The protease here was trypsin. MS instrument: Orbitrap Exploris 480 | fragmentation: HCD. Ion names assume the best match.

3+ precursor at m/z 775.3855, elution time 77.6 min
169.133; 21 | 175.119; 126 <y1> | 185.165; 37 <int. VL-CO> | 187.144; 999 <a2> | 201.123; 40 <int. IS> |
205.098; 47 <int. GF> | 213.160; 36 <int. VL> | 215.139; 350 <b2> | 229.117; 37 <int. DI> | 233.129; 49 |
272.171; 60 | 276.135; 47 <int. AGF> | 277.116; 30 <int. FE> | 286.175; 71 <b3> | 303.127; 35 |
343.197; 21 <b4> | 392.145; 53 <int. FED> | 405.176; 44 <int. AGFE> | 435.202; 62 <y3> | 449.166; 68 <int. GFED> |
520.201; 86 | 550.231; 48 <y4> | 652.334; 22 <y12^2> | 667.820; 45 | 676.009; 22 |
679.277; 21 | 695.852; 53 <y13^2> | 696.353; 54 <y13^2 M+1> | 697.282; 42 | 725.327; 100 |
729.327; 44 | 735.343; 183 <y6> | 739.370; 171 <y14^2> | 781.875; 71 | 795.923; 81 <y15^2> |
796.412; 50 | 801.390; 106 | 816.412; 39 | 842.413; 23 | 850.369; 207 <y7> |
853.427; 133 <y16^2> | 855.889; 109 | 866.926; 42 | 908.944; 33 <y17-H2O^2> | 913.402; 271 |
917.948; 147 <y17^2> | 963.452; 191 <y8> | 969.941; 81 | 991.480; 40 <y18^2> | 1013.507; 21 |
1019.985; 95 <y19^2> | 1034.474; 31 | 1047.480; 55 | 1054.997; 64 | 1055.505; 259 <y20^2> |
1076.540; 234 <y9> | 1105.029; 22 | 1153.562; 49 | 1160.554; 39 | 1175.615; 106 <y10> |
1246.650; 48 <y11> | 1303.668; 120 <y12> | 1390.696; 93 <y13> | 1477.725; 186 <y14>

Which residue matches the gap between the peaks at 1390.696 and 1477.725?
The observed gap, 87.029, agrees with the residue mass of serine (S), 87.032.

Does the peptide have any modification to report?
Nope.

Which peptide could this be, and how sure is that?
* TIAGFEDISSGAVLIDGKDMER [0.99]

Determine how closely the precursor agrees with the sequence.
The calculated m/z comes out at 775.3861, for an error of -0.8 ppm.

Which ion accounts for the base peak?
The ion a2 accounts for m/z 187.144: the first 2 residues (TI), charge 1+, minus CO.